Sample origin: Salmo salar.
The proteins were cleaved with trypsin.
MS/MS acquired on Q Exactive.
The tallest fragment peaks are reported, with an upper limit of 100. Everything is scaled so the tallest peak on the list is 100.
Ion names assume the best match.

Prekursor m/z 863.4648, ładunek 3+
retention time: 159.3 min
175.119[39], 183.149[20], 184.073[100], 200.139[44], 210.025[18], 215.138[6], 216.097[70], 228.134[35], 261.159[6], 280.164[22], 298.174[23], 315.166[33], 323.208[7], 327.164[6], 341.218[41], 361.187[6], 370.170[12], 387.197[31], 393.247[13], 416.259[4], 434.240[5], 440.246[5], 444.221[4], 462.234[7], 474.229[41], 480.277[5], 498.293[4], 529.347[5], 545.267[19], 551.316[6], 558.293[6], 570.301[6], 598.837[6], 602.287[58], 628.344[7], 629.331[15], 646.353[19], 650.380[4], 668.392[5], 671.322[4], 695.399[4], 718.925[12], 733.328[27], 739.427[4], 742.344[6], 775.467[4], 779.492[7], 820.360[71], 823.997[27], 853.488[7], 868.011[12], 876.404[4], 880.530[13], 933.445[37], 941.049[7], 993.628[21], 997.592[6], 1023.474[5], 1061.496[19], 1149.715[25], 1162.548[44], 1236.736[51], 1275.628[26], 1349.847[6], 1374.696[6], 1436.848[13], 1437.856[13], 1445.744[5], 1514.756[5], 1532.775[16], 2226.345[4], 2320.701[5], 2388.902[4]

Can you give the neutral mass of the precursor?
2587.373 Da, from (m/z − 1.00728) × 3.

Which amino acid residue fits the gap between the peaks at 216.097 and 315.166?
With a residue mass of 99.068, valine (V) matches the gap of 99.069.

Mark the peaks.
[(175.12, "y1 +R"), (387.20, "y3 +PD"), (474.23, "y4 +S"), (545.27, "y5 +A"), (602.29, "y6 +G"), (733.33, "y7 +M"), (820.36, "y8 +S"), (933.45, "y9 +L"), (1061.50, "y10 +Q"), (1162.55, "y11 +T"), (1275.63, "y12 +L"), (1374.70, "y13 +V"), (1445.74, "y14 +A"), (1532.78, "y15 +S"), (216.10, "b2 +TN"), (315.17, "b3 +V"), (462.23, "b4 +F"), (646.35, "b6 +LA"), (370.17, "y3-17"), (1514.76, "y15-18"), (444.22, "b4-18"), (558.29, "b5-17"), (628.34, "b6-18"), (629.33, "b6-17"), (434.24, "a4"), (215.14, "LT internal"), (261.16, "FL internal"), (280.16, "PIS-18 internal"), (298.17, "PIS internal"), (361.19, "NVF internal"), (498.29, "PISIS internal")]

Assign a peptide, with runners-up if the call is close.
1) TNVFLAPISISAVLTQLSMGASPDR, 99%

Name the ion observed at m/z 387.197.
At m/z 387.197 the ion is y3, which denotes the last 3 residues (PDR), charge 1+.

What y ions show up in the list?
y1, y3, y4, y5, y6, y7, y8, y9, y10, y11, y12, y13, y14 and y15.

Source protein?
Pigment epithelium-derived factor (LOC106603571, A0A1S3RKU6), residues 128 to 152; it is shared, with other genes numbering 1.